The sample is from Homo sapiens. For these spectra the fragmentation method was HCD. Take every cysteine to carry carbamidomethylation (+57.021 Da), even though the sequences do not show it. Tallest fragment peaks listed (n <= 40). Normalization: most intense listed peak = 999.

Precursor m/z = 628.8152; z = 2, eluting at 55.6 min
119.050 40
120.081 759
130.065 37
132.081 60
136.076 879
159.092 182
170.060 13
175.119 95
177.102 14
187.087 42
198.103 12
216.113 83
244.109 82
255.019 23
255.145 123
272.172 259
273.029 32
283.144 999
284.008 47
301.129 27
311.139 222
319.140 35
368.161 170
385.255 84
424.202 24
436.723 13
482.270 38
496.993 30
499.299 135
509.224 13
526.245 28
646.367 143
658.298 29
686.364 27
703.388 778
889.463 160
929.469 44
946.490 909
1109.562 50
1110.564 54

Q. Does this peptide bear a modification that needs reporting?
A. Modifications to report: none.

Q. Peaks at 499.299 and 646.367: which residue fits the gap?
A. The spacing comes out at 147.068. That corresponds to phenylalanine (F), residue mass 147.068.

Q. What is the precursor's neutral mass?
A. Neutral mass = 2 × (m/z − 1.00728) = 1255.616 Da.

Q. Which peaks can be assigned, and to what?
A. 120.081 imm. F, 136.076 imm. Y, 159.092 imm. W, 175.119 y1, 216.113 GW-CO internal, 244.109 GW internal, 255.145 y2-NH3, 272.172 y2, 283.144 a2, 301.129 GWG internal, 311.139 b2, 319.140 GFN internal, 368.161 b3, 385.255 y3, 436.723 y7-NH3 2+, 482.270 y4-NH3, 499.299 y4, 646.367 y5, 686.364 y6-NH3, 703.388 y6, 889.463 y7, 929.469 y8-NH3, 946.490 y8, 1109.562 y9, 1110.564 y9 isotope

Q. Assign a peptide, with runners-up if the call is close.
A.
#1 FYGWGFNLPR	very high, 99%

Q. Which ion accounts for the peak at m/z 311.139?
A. m/z 311.139 is assigned as b2, that is, the first 2 residues (FY), charge 1+.

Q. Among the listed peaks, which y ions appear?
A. y1, y2, y3, y4, y5, y6, y7, y8 and y9.